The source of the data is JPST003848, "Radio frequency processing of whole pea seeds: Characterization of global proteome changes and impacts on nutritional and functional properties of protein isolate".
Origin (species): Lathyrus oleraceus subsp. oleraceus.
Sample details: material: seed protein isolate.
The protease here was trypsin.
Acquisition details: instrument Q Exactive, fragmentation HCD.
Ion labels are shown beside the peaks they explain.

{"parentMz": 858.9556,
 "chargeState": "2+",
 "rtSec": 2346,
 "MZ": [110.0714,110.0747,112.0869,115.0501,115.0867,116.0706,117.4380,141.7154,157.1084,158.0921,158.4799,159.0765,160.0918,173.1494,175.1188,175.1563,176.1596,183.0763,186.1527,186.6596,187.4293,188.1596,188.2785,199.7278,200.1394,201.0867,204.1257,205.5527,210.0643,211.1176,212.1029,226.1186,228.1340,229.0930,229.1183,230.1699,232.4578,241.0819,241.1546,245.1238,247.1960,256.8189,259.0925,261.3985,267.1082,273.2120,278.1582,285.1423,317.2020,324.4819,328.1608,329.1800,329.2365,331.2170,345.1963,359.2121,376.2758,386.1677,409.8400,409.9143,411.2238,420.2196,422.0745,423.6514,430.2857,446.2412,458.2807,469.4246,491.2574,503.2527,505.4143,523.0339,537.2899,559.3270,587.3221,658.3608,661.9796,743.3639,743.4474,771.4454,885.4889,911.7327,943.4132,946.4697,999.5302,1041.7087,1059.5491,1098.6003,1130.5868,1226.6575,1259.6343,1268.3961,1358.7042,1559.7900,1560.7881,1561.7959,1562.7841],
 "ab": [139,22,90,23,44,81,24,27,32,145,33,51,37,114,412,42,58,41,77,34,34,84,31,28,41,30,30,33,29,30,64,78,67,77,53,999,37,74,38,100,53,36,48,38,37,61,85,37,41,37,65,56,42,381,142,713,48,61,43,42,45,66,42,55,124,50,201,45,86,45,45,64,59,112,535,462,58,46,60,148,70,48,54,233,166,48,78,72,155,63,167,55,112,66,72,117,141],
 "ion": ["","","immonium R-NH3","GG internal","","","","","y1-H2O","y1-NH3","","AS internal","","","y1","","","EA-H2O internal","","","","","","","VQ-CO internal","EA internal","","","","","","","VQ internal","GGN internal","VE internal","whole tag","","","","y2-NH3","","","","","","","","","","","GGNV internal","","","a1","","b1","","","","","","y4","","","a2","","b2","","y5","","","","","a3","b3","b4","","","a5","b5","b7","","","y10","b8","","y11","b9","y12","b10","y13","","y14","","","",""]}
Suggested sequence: [TMT6plex]-EVEAIGGNVQASASR
Reliability: firm, 99%
Competing matches: none
Elemental formula: C68[13C]4H122N21[15N]O26
Monoisotopic mass: 1715.9005 Da
Precursor error: -2.3 ppm
Matched intensity: 65%
From protein: Complex III subunit II (KIW84_070535, A0A9D4VI25)
Protein positions: 143-157
Precursor neutral mass: 1715.897 Da